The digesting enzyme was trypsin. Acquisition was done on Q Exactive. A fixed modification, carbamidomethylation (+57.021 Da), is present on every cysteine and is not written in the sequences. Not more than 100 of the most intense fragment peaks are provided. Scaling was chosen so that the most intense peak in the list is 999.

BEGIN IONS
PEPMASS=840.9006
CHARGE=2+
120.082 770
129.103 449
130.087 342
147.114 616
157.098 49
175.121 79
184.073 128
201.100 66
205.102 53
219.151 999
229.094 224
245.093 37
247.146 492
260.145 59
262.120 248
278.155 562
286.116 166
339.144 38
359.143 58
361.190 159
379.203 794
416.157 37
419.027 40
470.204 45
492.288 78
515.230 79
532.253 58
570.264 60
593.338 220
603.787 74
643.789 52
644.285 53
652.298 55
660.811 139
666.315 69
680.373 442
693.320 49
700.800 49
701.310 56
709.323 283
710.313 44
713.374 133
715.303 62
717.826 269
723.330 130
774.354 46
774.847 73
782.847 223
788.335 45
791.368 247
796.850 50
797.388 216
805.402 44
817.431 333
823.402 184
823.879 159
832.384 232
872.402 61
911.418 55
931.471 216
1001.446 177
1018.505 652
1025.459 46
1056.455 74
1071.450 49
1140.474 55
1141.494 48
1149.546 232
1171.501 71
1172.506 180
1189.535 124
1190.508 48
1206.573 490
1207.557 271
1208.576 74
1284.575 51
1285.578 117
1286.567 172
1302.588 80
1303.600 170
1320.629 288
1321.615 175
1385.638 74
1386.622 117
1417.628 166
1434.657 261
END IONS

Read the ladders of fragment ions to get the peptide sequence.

Precursor neutral mass is 1679.787 Da (m/z 840.9006, charge state 2+).

Reading from the C-terminal end, the y series starts at water plus a proton (19.018):
y1 147.114: +128.096 = K
y2 278.155: +131.041 = M
y3 379.203: +101.048 = T
y4 492.288: +113.085 = L/I
y5 593.338: +101.050 = T
y6 680.373: +87.035 = S
y7 817.431: +137.058 = H
y8 931.471: +114.040 = N
y9 1018.505: +87.034 = S
y10 1149.546: +131.041 = M
y11 1206.573: +57.027 = G
y13 1434.657: +228.084 = possibly M + P, or N + N
Remaining mass between the last y ion and MH+: 246.14 = possibly F + V

b series | from N-terminus | start H+ (1.007):
b2 247.146: +246.139 = possibly F + V
b3 361.190: +114.044 = N
b5 532.253: +171.063 = possibly G + N
b? 1302.588: +770.335 = an unassigned stretch
Last b ion to whole peptide (MH+, less water): 360.20 = an unassigned stretch

The complement of y 1206.573 lies 114.04 from b 361.190: N

Combined: <246.139>NNGMSNHSTLTMK. These steps give only the mass of each gap. Each L may be isoleucine.

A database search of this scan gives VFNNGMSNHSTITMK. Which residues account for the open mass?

246.139 = VF (calculated 246.137)
Total: 1679.776 Da calculated, 1679.787 Da from the precursor.

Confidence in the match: 99%
Ions assigned: {"y1": 147.11, "y2": 278.16, "y3": 379.20, "y4": 492.29, "y5": 593.34, "y6": 680.37, "y7": 817.43, "y8": 931.47, "y9": 1018.51, "y10": 1149.55, "y11": 1206.57, "y11(2+)": 603.79, "y12(2+)": 660.81, "y13": 1434.66, "y13(2+)": 717.83, "y14(2+)": 791.37, "b2": 247.15, "b3": 361.19, "b5": 532.25, "b12": 1302.59, "y1-H2O": 129.10, "y1-NH3": 130.09, "y2-H2O": 260.15, "y11-NH3": 1189.54, "y12-NH3": 1303.60, "y12-NH3(2+)": 652.30, "y13-NH3": 1417.63, "y13-NH3(2+)": 709.32, "y14-NH3(2+)": 782.85, "b5-NH3": 515.23, "b10-NH3": 1071.45, "b11-H2O": 1171.50, "b12-H2O": 1284.58, "b12-NH3": 1285.58, "b13-H2O": 1385.64, "b13-NH3": 1386.62, "b13-H2O(2+)": 693.32, "a2": 219.15, "prec-NH3(2+)": 832.38, "internal NN-CO": 201.10, "internal NN": 229.09, "internal FN": 262.12, "internal NNG": 286.12, "internal SNH": 339.14, "imm F": 120.08}